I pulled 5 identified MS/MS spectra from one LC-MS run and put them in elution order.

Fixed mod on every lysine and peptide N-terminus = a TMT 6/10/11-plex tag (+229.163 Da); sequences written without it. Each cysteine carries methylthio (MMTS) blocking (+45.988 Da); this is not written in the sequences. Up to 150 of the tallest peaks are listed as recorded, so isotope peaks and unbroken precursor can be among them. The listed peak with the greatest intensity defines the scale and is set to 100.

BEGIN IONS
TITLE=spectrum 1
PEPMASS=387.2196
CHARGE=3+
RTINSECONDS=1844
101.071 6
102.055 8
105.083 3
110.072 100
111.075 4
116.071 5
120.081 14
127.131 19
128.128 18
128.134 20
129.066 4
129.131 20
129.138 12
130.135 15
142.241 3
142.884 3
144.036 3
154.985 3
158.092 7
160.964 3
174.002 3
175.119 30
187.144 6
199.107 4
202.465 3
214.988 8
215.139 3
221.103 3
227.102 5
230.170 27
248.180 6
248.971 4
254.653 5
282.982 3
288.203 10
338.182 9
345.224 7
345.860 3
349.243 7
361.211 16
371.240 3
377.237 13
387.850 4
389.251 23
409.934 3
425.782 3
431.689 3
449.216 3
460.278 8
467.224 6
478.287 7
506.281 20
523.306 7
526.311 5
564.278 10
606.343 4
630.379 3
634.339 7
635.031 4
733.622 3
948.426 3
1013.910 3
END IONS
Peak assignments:
m/z 101.071: imm Q
m/z 102.055: imm E
m/z 110.072: imm H
m/z 111.075: imm H 13C
m/z 120.081: imm F
m/z 127.131: reporter
m/z 128.128: reporter
m/z 128.134: reporter
m/z 129.131: reporter
m/z 129.138: reporter
m/z 130.135: reporter
m/z 158.092: y1-NH3
m/z 175.119: y1
m/z 187.144: int TI-CO
m/z 215.139: int TI
m/z 230.170: intact tag
m/z 254.653: y4-H2O^2
m/z 288.203: y2
m/z 349.243: a1
m/z 371.240: y3-H2O
m/z 377.237: b1
m/z 389.251: y3
m/z 478.287: a2
m/z 506.281: b2
m/z 526.311: y4
m/z 606.343: a3
m/z 634.339: b3
Candidate: FEQHTIR, probability 98%
Intensity explained: 72%
Backbone bonds with an ion: 6 of 6
Precursor neutral mass: 1158.637 Da
Order taken from the database: none

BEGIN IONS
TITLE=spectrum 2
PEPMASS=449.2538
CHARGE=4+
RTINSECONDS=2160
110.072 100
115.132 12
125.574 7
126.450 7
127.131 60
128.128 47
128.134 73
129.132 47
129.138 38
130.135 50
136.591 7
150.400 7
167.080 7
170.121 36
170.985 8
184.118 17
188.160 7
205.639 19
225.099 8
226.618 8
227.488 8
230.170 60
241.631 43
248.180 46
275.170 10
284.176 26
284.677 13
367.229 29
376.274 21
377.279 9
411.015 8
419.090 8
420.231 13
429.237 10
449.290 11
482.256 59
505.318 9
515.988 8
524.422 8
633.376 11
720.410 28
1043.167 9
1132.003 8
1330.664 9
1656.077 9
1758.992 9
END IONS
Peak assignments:
m/z 110.072: imm H
m/z 127.131: reporter
m/z 128.128: reporter
m/z 128.134: reporter
m/z 129.132: reporter
m/z 129.138: reporter
m/z 130.135: reporter
m/z 184.118: b1^2
m/z 225.099: int HS
m/z 230.170: intact tag
m/z 241.631: b2^2
m/z 367.229: b1
m/z 376.274: y1
m/z 377.279: y1 13C
m/z 420.231: y6-H2O^2
m/z 429.237: y6^2
m/z 482.256: b2
m/z 505.318: y2
m/z 633.376: y4
m/z 720.410: y5
Candidate: HDIAGTIHSGAEK, probability 99%
Intensity explained: 70%
Backbone bonds with an ion: 7 of 12
Precursor neutral mass: 1792.986 Da
Order taken from the database: I3-I7, G10-A11

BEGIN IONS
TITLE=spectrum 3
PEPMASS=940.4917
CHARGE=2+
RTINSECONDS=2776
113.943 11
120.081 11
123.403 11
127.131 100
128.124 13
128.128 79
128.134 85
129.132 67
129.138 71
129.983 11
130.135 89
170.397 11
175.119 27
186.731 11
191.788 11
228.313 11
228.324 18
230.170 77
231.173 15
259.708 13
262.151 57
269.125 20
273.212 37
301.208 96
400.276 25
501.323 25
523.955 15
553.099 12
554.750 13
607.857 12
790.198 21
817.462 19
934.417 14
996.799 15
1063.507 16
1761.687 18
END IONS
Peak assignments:
m/z 120.081: imm F
m/z 127.131: reporter
m/z 128.124: reporter
m/z 128.128: reporter
m/z 128.134: reporter
m/z 129.132: reporter
m/z 129.138: reporter
m/z 130.135: reporter
m/z 175.119: y1
m/z 230.170: intact tag
m/z 231.173: intact tag 13C
m/z 262.151: y2
m/z 269.125: int PGN
m/z 273.212: a1
m/z 301.208: b1
m/z 400.276: b2
m/z 501.323: b3
m/z 817.462: b6
m/z 1063.507: y10
Candidate: AVTQTSPGNVSFAESR, probability 90%
Intensity explained: 80%
Backbone bonds with an ion: 6 of 15
Precursor neutral mass: 1878.969 Da
Order taken from the database: Q4-S6, P7-E14

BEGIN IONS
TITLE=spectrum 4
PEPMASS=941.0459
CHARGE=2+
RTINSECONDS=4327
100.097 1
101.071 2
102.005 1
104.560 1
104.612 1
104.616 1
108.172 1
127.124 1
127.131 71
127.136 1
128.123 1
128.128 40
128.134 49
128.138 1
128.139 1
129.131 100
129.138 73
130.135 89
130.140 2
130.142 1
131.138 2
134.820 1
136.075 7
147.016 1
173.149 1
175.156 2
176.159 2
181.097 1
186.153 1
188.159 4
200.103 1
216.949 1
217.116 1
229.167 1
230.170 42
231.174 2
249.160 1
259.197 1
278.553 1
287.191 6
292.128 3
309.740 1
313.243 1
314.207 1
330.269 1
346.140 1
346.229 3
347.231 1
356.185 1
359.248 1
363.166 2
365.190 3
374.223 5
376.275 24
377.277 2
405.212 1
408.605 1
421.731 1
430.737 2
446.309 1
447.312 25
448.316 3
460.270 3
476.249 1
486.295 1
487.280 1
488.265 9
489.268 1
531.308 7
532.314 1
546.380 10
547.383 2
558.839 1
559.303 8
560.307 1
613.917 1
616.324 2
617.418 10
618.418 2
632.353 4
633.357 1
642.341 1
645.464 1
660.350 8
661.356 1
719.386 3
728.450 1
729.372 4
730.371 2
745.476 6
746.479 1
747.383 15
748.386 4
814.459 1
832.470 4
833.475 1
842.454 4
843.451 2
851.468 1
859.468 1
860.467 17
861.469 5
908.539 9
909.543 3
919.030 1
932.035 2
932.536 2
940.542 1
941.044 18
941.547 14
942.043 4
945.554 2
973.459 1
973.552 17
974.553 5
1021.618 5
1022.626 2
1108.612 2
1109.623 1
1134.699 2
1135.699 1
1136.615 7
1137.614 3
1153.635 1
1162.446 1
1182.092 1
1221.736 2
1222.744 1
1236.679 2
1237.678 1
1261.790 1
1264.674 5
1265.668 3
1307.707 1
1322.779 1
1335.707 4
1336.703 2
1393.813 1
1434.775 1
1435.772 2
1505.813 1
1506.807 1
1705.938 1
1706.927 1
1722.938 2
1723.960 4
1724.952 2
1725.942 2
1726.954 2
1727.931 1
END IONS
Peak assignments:
m/z 101.071: imm Q
m/z 127.124: reporter
m/z 127.131: reporter
m/z 127.136: reporter
m/z 128.123: reporter
m/z 128.128: reporter
m/z 128.134: reporter
m/z 128.138: reporter
m/z 128.139: reporter
m/z 129.131: reporter
m/z 129.138: reporter
m/z 130.135: reporter
m/z 130.140: reporter
m/z 130.142: reporter
m/z 131.138: reporter
m/z 136.075: imm Y
m/z 200.103: int QA
m/z 230.170: intact tag
m/z 231.174: intact tag 13C
m/z 259.197: a1
m/z 287.191: b1
m/z 292.128: int YQ
m/z 314.207: int SLL
m/z 346.229: a2
m/z 347.231: a2 13C
m/z 359.248: y1-NH3
m/z 363.166: int YQA
m/z 374.223: b2
m/z 376.275: y1
m/z 377.277: y1 13C
m/z 405.212: int LYQ
m/z 447.312: y2
m/z 448.316: y2 13C
m/z 460.270: a3
m/z 476.249: int LYQA
m/z 488.265: b3
m/z 489.268: b3 13C
m/z 531.308: a4
m/z 532.314: a4 13C
m/z 546.380: y3
m/z 547.383: y3 13C
m/z 559.303: b4
m/z 560.307: b4 13C
m/z 617.418: y4
m/z 618.418: y4 13C
m/z 632.353: a5
m/z 633.357: a5 13C
m/z 642.341: b5-H2O
m/z 660.350: b5
m/z 661.356: b5 13C
m/z 719.386: a6
m/z 728.450: y5-NH3
m/z 729.372: b6-H2O
m/z 730.371: b6-H2O 13C
m/z 745.476: y5
m/z 746.479: y5 13C
m/z 747.383: b6
m/z 748.386: b6 13C
m/z 832.470: a7
m/z 833.475: a7 13C
m/z 842.454: b7-H2O
m/z 843.451: b7-H2O 13C
m/z 860.467: b7
m/z 861.469: b7 13C
m/z 908.539: y6
m/z 909.543: y6 13C
m/z 932.035: prec-H2O^2
m/z 932.536: prec-H2O^2 13C
m/z 941.044: prec^2
m/z 941.547: prec^2 13C
m/z 942.043: prec^2 13C2
m/z 945.554: a8
m/z 973.552: b8
m/z 974.553: b8 13C
m/z 1021.618: y7
m/z 1022.626: y7 13C
m/z 1108.612: a9
m/z 1109.623: a9 13C
m/z 1134.699: y8
m/z 1135.699: y8 13C
m/z 1136.615: b9
m/z 1137.614: b9 13C
m/z 1221.736: y9
m/z 1222.744: y9 13C
m/z 1236.679: a10
m/z 1237.678: a10 13C
m/z 1264.674: b10
m/z 1265.668: b10 13C
m/z 1307.707: a11
m/z 1322.779: y10
m/z 1335.707: b11
m/z 1336.703: b11 13C
m/z 1393.813: y11
m/z 1434.775: b12
m/z 1435.772: b12 13C
m/z 1505.813: b13
m/z 1506.807: b13 13C
Candidate: GSNATSLLYQAVAK, probability 99%
Intensity explained: 93%
Backbone bonds with an ion: 13 of 13
Precursor neutral mass: 1880.077 Da
Order taken from the database: none

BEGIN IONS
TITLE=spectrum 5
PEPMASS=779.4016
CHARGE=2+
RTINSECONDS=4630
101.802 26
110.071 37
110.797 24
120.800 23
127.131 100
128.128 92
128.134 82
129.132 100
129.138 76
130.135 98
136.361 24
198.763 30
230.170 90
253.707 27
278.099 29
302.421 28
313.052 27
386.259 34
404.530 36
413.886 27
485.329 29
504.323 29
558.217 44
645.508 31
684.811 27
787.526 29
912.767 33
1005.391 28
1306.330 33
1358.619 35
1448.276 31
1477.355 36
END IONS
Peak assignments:
m/z 127.131: reporter
m/z 128.128: reporter
m/z 128.134: reporter
m/z 129.132: reporter
m/z 129.138: reporter
m/z 130.135: reporter
m/z 230.170: intact tag
m/z 386.259: b2
m/z 485.329: b3
m/z 558.217: y4
Candidate: VGVLTVSDSCFR, probability 90%
Intensity explained: 53%
Backbone bonds with an ion: 3 of 11
Precursor neutral mass: 1556.789 Da
Order taken from the database: V1-G2, L4-D8, S9-R12

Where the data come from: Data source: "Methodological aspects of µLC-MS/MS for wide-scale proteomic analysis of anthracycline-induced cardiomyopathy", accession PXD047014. The origin of the sample is Oryctolagus cuniculus. LV myocardium lysed in SDC/urea, TCEP/MMTS, acetone precipitation, Lys-C/trypsin digestion, TMT 10-plex labelling and pooling, high-pH reversed-phase fractionation, microflow (HALO C18, 1 mm) or nanoflow LC on Q Exactive Plus, positive mode MS2. The sample: strain: New Zealand White; material: left ventricular myocardium; tmt channels: daunorubicin-treated and saline control, 3 animals each. Proteins were cut into peptides with trypsin. Fragmentation method: HCD.